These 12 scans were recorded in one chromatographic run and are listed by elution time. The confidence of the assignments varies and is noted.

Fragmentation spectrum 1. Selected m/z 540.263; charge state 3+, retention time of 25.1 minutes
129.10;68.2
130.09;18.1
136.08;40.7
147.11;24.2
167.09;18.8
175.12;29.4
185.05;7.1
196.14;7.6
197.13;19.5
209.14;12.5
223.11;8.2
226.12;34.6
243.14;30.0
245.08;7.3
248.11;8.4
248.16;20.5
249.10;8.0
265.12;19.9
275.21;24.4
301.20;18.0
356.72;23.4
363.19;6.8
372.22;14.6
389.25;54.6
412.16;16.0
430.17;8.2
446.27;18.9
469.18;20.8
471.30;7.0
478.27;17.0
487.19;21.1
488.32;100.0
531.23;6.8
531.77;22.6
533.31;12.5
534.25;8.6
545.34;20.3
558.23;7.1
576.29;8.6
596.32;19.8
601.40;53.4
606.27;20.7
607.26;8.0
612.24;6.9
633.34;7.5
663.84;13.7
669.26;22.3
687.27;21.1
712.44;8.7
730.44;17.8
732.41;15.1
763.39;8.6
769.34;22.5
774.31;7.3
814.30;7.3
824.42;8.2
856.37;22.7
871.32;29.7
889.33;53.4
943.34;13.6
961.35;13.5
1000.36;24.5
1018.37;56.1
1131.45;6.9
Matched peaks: 147.11 -> y1 +K, 275.21 -> y2 +K, 389.25 -> y3 +N, 488.32 -> y4 +V, 601.40 -> y5 +L, 301.20 -> y5^2, 730.44 -> y6 +E, 663.84 -> y11^2, 487.19 -> b3 +EYH[Carbamidomethyl], 558.23 -> b4 +A, 687.27 -> b5 +E, 774.31 -> b6 +S, 889.33 -> b7 +D, 1018.37 -> b8 +E, 1131.45 -> b9 +L, 129.10 -> y1-H2O, 130.09 -> y1-NH3, 372.22 -> y3-NH3, 471.30 -> y4-NH3, 712.44 -> y6-H2O, 356.72 -> y6-H2O^2, 469.18 -> b3-H2O, 669.26 -> b5-H2O, 871.32 -> b7-H2O, 1000.36 -> b8-H2O, 265.12 -> a2, 534.25 -> precursor-H2O^3, 243.14 -> NK internal, 245.08 -> DE internal, 136.08 -> Y immonium
Interpretation: EYH[Carbamidomethyl]AESDELVNKK, about even, 45%; else [Carbamidomethyl]-EYHAESDELVNKK, less likely, 25%
The peaks do not settle the modification site.

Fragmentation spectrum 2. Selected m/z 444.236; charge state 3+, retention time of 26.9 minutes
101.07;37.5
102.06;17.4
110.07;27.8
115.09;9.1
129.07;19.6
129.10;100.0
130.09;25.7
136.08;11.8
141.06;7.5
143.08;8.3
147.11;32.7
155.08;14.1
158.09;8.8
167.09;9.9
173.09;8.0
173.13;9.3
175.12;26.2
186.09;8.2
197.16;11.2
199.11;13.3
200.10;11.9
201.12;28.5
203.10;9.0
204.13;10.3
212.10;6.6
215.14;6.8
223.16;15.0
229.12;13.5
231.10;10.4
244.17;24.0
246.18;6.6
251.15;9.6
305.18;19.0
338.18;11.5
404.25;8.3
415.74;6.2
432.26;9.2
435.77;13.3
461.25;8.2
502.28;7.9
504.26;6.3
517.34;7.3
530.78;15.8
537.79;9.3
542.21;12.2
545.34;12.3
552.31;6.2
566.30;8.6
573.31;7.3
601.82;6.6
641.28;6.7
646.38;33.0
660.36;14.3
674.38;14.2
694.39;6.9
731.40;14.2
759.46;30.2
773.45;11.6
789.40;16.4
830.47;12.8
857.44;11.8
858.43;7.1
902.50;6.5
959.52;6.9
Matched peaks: 175.12 -> y1 +R, 432.26 -> y3 +KE, 545.34 -> y4 +L, 731.40 -> y5 +E[Carbamidomethyl], 830.47 -> y6 +V, 415.74 -> y6^2, 959.52 -> y7 +E, 530.78 -> y8^2 +T, 566.30 -> y9^2 +A, 601.82 -> y10^2 +A, 129.07 -> b2 +AG, 200.10 -> b3 +A, 158.09 -> y1-NH3, 101.07 -> a2, 102.06 -> E immonium
Interpretation: AGAATEVE[Carbamidomethyl]LKER, about even, 60%; else AGAATE[Carbamidomethyl]VELKER, less likely, 5%
The peaks do not settle the modification site.

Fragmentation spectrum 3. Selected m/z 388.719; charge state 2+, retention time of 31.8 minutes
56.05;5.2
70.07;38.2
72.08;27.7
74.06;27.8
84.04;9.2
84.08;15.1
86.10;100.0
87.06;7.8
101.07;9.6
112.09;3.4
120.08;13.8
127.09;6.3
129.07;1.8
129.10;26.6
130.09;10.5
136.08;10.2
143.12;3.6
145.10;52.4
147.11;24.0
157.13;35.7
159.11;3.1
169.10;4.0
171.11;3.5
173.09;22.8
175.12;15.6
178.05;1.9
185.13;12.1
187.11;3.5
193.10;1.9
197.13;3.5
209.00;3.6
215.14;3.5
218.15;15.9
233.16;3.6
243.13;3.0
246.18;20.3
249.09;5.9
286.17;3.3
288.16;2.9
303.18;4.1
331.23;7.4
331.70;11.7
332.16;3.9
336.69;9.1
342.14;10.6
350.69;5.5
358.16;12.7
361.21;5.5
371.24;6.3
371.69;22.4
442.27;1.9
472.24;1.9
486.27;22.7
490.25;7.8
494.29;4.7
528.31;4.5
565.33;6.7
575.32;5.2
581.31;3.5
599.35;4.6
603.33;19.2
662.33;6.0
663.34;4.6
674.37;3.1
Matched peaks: 147.11 -> y1 +K, 246.18 -> y2 +V, 361.21 -> y3 +D, 490.25 -> y4 +E, 603.33 -> y5 +L, 674.37 -> y6 +A, 173.09 -> b2 +TA, 286.17 -> b3 +L, 129.10 -> y1-H2O, 130.09 -> y1-NH3, 472.24 -> y4-H2O, 74.06 -> a1, 145.10 -> a2, 157.13 -> AL-CO internal, 185.13 -> AL internal, 215.14 -> LE-CO internal, 243.13 -> LE internal, 358.16 -> LED internal, 72.08 -> V immonium, 84.04 -> E-H2O immonium, 84.08 -> K-NH3 immonium, 86.10 -> L/I immonium
Interpretation: TALEDVK as its M+1 isotope, highly likely, 90%
Calculated mass: 774.4123 Da
From protein: Cytochrome P450 (RAM_03150, A0A9R0NR61)

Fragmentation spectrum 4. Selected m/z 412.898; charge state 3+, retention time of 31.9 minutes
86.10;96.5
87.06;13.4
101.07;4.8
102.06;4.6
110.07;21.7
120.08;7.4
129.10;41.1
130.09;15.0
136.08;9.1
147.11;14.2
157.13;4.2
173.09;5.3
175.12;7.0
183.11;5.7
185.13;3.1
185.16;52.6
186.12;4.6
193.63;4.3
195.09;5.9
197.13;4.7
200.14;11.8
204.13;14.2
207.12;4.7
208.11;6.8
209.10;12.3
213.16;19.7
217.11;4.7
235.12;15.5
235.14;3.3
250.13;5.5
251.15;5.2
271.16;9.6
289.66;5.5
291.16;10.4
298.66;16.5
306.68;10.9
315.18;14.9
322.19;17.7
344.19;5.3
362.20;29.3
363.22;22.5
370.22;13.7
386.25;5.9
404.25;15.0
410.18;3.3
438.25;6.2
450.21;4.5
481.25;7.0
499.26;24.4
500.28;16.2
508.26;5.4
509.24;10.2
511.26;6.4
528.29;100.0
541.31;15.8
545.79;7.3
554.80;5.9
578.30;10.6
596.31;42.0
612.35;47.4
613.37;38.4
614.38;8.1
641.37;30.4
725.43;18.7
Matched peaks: 147.11 -> y1 +K, 204.13 -> y2 +G, 362.20 -> y4 +GT, 499.26 -> y5 +H, 250.13 -> y5^2, 596.31 -> y6 +P, 298.66 -> y6^2, 315.18 -> b3 +RGT, 528.29 -> b5 +VN, 641.37 -> b6 +L, 438.25 -> b8^2 +PH, 545.79 -> b11^2 +GTG, 129.10 -> y1-H2O, 130.09 -> y1-NH3, 186.12 -> y2-H2O, 344.19 -> y4-H2O, 173.09 -> y4-NH3^2, 481.25 -> y5-H2O, 578.30 -> y6-H2O, 289.66 -> y6-H2O^2, 511.26 -> b5-NH3, 195.09 -> HG internal, 207.12 -> PH-CO internal, 235.12 -> PH internal, 450.21 -> PHGTG internal, 86.10 -> L/I immonium, 87.06 -> N immonium, 110.07 -> H immonium
Interpretation: RGTVNLPHGTGK, almost certain, 99%
Calculated mass: 1235.6735 Da
From protein: Large ribosomal subunit protein uL1 (rplA, A0A9R0NR46)

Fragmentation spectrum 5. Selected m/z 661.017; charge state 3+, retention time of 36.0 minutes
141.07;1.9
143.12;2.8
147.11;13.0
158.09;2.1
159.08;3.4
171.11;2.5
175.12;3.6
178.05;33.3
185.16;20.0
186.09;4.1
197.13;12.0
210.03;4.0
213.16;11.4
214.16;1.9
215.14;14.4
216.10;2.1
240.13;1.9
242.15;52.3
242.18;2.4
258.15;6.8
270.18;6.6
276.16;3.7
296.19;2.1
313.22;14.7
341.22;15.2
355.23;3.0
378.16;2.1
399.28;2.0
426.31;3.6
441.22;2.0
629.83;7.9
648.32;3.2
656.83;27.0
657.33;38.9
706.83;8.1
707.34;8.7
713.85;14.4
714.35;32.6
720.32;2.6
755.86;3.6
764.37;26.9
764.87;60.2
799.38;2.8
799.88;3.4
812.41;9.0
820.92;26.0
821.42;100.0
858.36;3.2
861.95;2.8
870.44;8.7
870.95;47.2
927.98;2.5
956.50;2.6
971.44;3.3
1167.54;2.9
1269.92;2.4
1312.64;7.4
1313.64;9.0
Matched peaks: 147.11 -> y1 +K, 276.16 -> y2 +E, 720.32 -> y6, 1312.64 -> y11, 656.83 -> y11^2, 713.85 -> y12^2 +N, 764.37 -> y13^2 +T, 820.92 -> y14^2 +L, 242.15 -> b3 +AGL, 341.22 -> b4 +V, 258.15 -> y2-H2O, 648.32 -> y11-NH3^2, 755.86 -> y13-NH3^2, 812.41 -> y14-NH3^2, 214.16 -> a3, 313.22 -> a4, 270.18 -> GLV internal, 657.33 -> y11^2 iso1, 1313.64 -> y11 iso1
Interpretation: AGLVLTNPERPINSGE[Carbamidomethyl]EK, less likely, 35%

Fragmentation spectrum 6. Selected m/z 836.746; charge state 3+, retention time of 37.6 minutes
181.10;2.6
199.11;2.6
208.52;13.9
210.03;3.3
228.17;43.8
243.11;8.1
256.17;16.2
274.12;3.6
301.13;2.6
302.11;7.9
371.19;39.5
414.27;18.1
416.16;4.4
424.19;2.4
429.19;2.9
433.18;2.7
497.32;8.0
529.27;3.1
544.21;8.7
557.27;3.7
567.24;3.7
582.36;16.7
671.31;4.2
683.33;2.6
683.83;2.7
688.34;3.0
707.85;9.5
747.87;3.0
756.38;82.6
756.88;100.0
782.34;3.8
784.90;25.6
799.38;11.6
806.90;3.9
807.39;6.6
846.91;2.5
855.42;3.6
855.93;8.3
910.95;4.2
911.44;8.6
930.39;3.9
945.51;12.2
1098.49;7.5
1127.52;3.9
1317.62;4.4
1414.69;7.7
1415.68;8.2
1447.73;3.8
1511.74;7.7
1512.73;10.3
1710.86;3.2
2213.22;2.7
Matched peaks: 414.27 -> y4, 582.36 -> y6 +PA, 945.51 -> y9 +PEH, 1317.62 -> y13, 1414.69 -> y14 +P, 707.85 -> y14^2, 1511.74 -> y15 +P, 756.38 -> y15^2, 806.90 -> y16^2 +T, 855.42 -> y17^2 +P, 256.17 -> b2 +[Carbamidomethyl]-VV, 371.19 -> b3 +D, 557.27 -> b4 +W, 671.31 -> b5 +N, 799.38 -> b6 +Q, 529.27 -> y10-NH3^2, 747.87 -> y15-NH3^2, 846.91 -> y17-NH3^2, 910.95 -> y18-NH3^2, 782.34 -> b6-NH3, 228.17 -> a2, 181.10 -> PT-H2O internal, 199.11 -> PT internal, 243.11 -> NQ internal, 274.12 -> DW-CO internal, 301.13 -> WN internal, 302.11 -> DW internal, 416.16 -> DWN internal, 429.19 -> WNQ internal, 544.21 -> DWNQ internal, 567.24 -> PPGGEE internal, 756.88 -> y15^2 iso1, 911.44 -> y18-NH3^2 iso1, 1415.68 -> y14 iso1
Interpretation: [Carbamidomethyl]-VVDWNQPTPPGGEEPEHPAPAVK, more likely than not, 70%

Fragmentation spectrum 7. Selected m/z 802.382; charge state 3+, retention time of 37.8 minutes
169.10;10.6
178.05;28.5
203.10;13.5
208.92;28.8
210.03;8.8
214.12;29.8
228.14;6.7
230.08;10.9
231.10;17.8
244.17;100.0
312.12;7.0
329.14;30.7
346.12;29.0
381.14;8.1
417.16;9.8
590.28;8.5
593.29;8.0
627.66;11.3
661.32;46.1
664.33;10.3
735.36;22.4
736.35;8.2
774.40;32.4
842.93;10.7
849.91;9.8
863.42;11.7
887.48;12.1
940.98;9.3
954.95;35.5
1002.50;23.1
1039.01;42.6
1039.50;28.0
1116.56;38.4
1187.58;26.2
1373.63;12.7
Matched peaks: 244.17 -> y2 +PK, 593.29 -> y5 +YAD, 664.33 -> y6 +A, 735.36 -> y7 +A, 863.42 -> y8 +Q, 954.95 -> y18^2, 1039.01 -> y20^2 +PA, 214.12 -> b2 +VN, 329.14 -> b3 +D, 312.12 -> b3-NH3
Interpretation: VNDPAPNPHATAEEVQAAYADPK, highly likely, 90%
Calculated mass: 2404.1295 Da
From protein: Methyltransferase type 11 (RAM_08200, A0A9R0NT32)

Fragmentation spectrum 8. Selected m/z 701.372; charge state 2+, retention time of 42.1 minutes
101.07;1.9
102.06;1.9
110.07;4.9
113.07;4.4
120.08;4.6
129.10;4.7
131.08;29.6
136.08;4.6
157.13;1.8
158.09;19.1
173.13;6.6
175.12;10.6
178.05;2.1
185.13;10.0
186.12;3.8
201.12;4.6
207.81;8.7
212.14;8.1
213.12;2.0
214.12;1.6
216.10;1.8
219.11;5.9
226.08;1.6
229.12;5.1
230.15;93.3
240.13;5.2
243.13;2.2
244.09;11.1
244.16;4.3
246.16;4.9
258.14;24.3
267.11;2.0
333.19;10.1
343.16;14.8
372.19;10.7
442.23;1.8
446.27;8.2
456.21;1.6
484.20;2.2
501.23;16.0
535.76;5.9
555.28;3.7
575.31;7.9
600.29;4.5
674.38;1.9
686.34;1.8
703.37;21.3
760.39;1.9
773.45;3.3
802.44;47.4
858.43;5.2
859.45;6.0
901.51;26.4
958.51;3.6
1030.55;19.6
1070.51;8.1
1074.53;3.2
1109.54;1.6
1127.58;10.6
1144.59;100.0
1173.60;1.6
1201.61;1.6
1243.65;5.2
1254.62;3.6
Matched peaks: 175.12 -> y1 +R, 246.16 -> y2 +A, 333.19 -> y3 +S, 446.27 -> y4 +L, 575.31 -> y5 +E, 703.37 -> y6 +Q, 802.44 -> y7 +V, 901.51 -> y8 +V, 1030.55 -> y9 +E, 1144.59 -> y10 +N, 258.14 -> b2 +[Carbamidomethyl]-TV, 372.19 -> b3 +N, 501.23 -> b4 +E, 600.29 -> b5 +V, 158.09 -> y1-NH3, 686.34 -> y6-NH3, 240.13 -> b2-H2O, 484.20 -> b4-NH3, 131.08 -> a1, 230.15 -> a2, 173.13 -> LS-CO internal, 186.12 -> VN-CO internal, 201.12 -> LS internal, 214.12 -> VN internal, 216.10 -> NE-CO internal, 226.08 -> NE-H2O internal, 229.12 -> EV internal, 243.13 -> EL internal, 244.09 -> NE internal, 343.16 -> VNE internal, 442.23 -> VNEV internal, 101.07 -> Q immonium, 102.06 -> E immonium
Interpretation: [Carbamidomethyl]-TVNEVVQELSAR, about even, 60%

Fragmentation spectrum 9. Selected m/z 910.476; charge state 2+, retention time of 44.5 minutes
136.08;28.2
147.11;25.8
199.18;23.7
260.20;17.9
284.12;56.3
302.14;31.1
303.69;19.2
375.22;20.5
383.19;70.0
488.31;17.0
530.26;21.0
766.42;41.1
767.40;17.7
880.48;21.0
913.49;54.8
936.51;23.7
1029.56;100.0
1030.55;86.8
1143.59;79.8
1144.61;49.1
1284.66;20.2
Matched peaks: 147.11 -> y1 +K, 260.20 -> y2 +L, 375.22 -> y3 +D, 488.31 -> y4 +I, 1029.56 -> y10, 1143.59 -> y11 +N, 302.14 -> b3 +EAT, 284.12 -> b3-H2O, 383.19 -> b4-H2O, 530.26 -> b5-H2O
Interpretation: EATVFQNPNGSSVIDLK as its M+1 isotope, highly likely, 90%
Calculated mass: 1817.9159 Da
From protein: VanW-like protein (RAM_35885, A0A9R0P3M9)

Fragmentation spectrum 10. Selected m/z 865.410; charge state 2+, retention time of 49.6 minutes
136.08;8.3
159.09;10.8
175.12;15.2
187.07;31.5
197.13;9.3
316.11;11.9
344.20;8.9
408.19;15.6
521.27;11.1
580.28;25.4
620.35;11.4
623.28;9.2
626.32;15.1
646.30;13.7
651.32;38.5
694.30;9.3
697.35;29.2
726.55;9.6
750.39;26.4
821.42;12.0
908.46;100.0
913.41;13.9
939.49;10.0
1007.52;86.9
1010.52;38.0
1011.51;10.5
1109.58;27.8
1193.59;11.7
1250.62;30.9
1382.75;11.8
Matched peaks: 175.12 -> y1 +R, 580.28 -> y6, 651.32 -> y7 +A, 750.39 -> y8 +V, 821.42 -> y9 +A, 908.46 -> y10 +S, 1007.52 -> y11 +V, 1250.62 -> y13 +GW, 187.07 -> b2 +GE, 316.11 -> b3 +E, 136.08 -> Y immonium, 159.09 -> W immonium
Interpretation: GEEYGWVSAVAGSGGFR as its M+1 isotope, highly likely, 90%
Calculated mass: 1727.7903 Da
From protein: Glycosyl transferase (RAM_38015, A0A9R0P4E5)

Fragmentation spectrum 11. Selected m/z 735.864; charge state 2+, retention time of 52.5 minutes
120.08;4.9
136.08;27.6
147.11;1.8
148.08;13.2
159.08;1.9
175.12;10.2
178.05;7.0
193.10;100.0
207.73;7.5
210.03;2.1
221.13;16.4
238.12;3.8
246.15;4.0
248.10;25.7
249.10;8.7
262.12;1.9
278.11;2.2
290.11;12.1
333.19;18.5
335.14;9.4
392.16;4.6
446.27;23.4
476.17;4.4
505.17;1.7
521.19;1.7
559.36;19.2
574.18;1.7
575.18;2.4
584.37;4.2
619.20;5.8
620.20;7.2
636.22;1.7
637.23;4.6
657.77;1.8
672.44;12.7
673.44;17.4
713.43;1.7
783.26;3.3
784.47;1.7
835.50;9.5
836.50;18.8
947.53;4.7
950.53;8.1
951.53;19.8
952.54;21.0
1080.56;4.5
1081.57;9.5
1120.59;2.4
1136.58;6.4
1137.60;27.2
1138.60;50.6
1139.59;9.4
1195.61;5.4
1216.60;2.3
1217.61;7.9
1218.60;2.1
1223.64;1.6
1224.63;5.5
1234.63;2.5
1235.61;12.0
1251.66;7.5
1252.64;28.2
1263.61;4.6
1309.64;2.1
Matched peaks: 175.12 -> y1 +R, 246.15 -> y2 +A, 333.19 -> y3 +S, 446.27 -> y4 +L, 559.36 -> y5 +I, 672.44 -> y6 +L, 835.50 -> y7 +Y, 950.53 -> y8 +D, 1136.58 -> y10 +GE, 335.14 -> b2 +[Carbamidomethyl]-YN, 392.16 -> b3 +G, 521.19 -> b4 +E, 636.22 -> b5 +D, 619.20 -> b5-NH3, 193.10 -> a1, 136.08 -> Y immonium
Interpretation: [Carbamidomethyl]-YNGEDYLILSAR, more likely than not, 75%

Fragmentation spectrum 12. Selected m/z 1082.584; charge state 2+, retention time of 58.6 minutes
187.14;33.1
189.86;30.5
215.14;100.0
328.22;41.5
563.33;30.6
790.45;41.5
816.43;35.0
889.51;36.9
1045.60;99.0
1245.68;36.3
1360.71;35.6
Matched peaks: 563.33 -> y5, 790.45 -> y7 +NL, 889.51 -> y8 +V, 1045.60 -> y10 +GV, 1245.68 -> y12 +AE, 1360.71 -> y13 +D, 816.43 -> y16^2 +PSS, 215.14 -> b2 +TL, 328.22 -> b3 +L, 187.14 -> a2
Interpretation: TLLFGPSSDAEGVVNLFGALR as its M+1 isotope, highly likely, 90%
Calculated mass: 2162.1372 Da
From protein: Inosine 5-monophosphate dehydrogenase (RAM_03950, A0A9R0NRF6)

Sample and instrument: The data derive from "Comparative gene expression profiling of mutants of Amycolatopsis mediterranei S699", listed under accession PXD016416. The sample was sourced from Amycolatopsis mediterranei S699. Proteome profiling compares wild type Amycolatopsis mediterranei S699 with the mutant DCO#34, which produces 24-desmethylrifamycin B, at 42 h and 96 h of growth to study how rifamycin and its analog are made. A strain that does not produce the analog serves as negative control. Sample details: material: cells. The sample was digested using trypsin. The instrument was Q Exactive.